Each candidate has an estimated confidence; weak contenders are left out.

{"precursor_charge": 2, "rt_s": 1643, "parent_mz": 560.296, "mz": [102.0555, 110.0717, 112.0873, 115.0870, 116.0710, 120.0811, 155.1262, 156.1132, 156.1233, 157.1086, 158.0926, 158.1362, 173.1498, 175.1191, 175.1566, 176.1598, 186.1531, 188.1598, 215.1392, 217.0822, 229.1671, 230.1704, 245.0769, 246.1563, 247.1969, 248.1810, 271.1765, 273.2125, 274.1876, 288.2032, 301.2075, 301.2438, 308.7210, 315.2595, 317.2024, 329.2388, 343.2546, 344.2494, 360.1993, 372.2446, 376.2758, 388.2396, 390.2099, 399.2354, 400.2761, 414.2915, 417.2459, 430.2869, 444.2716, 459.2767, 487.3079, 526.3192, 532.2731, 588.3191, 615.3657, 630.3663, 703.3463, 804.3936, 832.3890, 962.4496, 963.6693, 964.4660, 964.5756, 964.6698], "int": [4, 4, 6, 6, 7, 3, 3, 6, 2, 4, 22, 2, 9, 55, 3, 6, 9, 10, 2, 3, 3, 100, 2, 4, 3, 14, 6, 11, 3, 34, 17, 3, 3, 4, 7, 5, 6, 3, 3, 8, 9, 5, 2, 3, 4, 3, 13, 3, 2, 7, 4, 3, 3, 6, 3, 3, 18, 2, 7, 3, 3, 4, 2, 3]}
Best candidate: [TMT6plex]-AASEDELR
ID confidence: confident
Close rivals: none close
Modified residues: a TMT 6/10/11-plex tag on the N-terminus
Formula: C43[13C]4H79N12[15N]O18
Share of listed intensity explained: 64%
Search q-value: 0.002
Protein: Sar1 GTPase (Sar1a-2, R1F2D0)
Protein's organism: Emiliania huxleyi
Assignments:
175.1191 y1
288.2032 y2
417.2459 y3
532.2731 y4
301.2075 b1
372.2446 b2
459.2767 b3
588.3191 b4
703.3463 b5
832.3890 b6
157.1086 y1-H2O
158.0926 y1-NH3
271.1765 y2-NH3
399.2354 y3-H2O
273.2125 a1
344.2494 a2
804.3936 a6
217.0822 internal-SE
245.0769 internal-ED
102.0555 imm. E
112.0873 imm. R-NH3
230.1704 cleaved tag

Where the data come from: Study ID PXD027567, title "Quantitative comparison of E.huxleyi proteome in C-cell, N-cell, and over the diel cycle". The sample was obtained from Emiliania huxleyi. The digestion used trypsin. Measured on Q Exactive HF (HCD).